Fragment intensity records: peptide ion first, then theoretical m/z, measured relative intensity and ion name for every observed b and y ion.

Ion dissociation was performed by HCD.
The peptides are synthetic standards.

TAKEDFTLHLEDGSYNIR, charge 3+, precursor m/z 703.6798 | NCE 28
173.092 163 b2
175.119 301 y1
430.230 146 b4
522.261 468 b9(2+)
602.291 587 y10(2+)
643.325 206 b11(2+)
652.341 118 y5
658.833 214 y11(2+)
692.325 249 b6
700.838 243 b12(2+)
709.357 460 y12(2+)
709.363 460 y6
782.891 228 y13(2+)
824.390 579 y7
840.405 549 y14(2+)
904.926 999 y15(2+)
906.457 175 b8
953.432 741 y8
968.974 329 y16(2+)
1066.516 555 y9
1203.575 273 y10

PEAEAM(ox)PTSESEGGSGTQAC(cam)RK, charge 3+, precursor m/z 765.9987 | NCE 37
147.113 43 y1
227.103 999 b2
298.140 678 b3
303.214 120 y2
410.708 73 y7(2+)
427.182 386 b4
454.224 98 y8(2+)
463.245 163 y3
482.735 67 y9(2+)
498.219 439 b5
511.246 202 y10(2+)
534.282 320 y4
575.767 55 y11(2+)
619.283 125 y12(2+)
645.255 509 b6
662.340 236 y5
683.804 33 y13(2+)
727.320 155 y14(2+)
763.388 152 y6
777.844 91 y15(2+)
820.409 411 y7
826.371 895 y16(2+)
843.355 69 b8
907.441 214 y8
935.407 38 y18(2+)
964.463 330 y9
1021.484 964 y10
1035.447 41 y20(2+)
1059.430 57 b10
1150.527 285 y11
1237.559 466 y12
1366.602 148 y13
1453.634 269 y14
1554.681 85 y15
1651.734 240 y16

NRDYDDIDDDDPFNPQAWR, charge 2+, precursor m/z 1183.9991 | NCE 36
175.119 100 y1
386.178 46 b3
432.235 30 y3
657.347 125 y5
664.269 228 b5
771.390 35 y6
779.295 238 b6
892.380 29 b7
1007.406 133 b8
1015.511 999 y8
1122.433 101 b9
1130.538 82 y9
1237.460 97 b10
1245.565 33 y10
1352.487 269 b11
1360.592 41 y11
1475.619 30 y12

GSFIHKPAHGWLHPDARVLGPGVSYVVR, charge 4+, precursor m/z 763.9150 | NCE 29
145.061 9 b2
175.119 100 y1
292.129 138 b3
405.213 49 b4
438.751 30 y8(2+)
467.261 11 y9(2+)
488.262 55 b9(2+)
516.772 37 b10(2+)
528.967 17 y15(3+)
542.272 238 b5
574.653 161 y16(3+)
609.812 131 b11(2+)
612.348 25 y17(3+)
636.664 16 b17(3+)
666.354 192 b12(2+)
670.367 247 b6
674.374 28 y18(3+)
686.907 931 y13(2+)
693.381 130 y19(3+)
707.382 39 b19(3+)
726.389 65 b20(3+)
734.883 302 b13(2+)
739.068 126 y20(3+)
744.420 40 y14(2+)
762.747 29 y21(3+)
779.441 31 y7
792.946 999 y15(2+)
795.098 756 y22(3+)
837.796 311 y23(3+)
838.457 325 b8
839.780 22 b24(3+)
840.923 153 b15(2+)
861.476 382 y16(2+)
883.482 246 y24(3+)
894.135 26 b25(3+)
918.018 178 y17(2+)
921.177 30 y25(3+)
933.515 36 y9
970.200 20 y26(3+)
975.516 40 b9
1011.058 60 y18(2+)
1032.537 39 b10
1039.568 172 y19(2+)
1108.098 22 y20(2+)
1192.143 150 y22(2+)
1218.617 23 b11
1331.701 51 b12

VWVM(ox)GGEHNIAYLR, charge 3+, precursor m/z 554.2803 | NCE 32
175.119 277 y1
286.155 697 b2
288.203 60 y2
385.223 48 b3
443.748 184 y7(2+)
451.266 148 y3
522.303 358 y4
536.780 62 y9(2+)
565.291 451 y10(2+)
635.388 247 y5
638.809 821 y11(2+)
688.343 999 y12(2+)
749.430 376 y6
781.383 218 y13(2+)
886.489 225 y7
1129.575 313 y10

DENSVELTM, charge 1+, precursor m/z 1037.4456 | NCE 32
245.077 999 b2
251.106 233 y2
359.120 541 b3
446.152 821 b4
545.220 216 b5
674.263 185 b6